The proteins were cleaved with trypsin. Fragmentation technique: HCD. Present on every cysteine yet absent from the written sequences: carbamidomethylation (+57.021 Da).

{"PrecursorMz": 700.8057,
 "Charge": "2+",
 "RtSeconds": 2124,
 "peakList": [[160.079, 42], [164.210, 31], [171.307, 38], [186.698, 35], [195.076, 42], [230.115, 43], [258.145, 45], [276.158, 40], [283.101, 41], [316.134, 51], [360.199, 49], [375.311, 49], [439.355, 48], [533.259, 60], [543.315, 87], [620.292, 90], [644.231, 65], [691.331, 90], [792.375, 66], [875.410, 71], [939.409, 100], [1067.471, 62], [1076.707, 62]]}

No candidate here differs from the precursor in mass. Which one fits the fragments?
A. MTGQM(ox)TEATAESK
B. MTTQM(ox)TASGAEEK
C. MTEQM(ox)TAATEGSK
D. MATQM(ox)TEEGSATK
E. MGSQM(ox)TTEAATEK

Option B, MTTQM(ox)TASGAEEK.

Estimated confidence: confident, 99%
Assigned peaks:
internal TQ	230.115
y2-H2O	258.145
y2	276.158
b3-H2O	316.134
y5	533.259
y6	620.292
y7	691.331
y8	792.375
y9-CH4SO	875.410
y9	939.409
y10	1067.471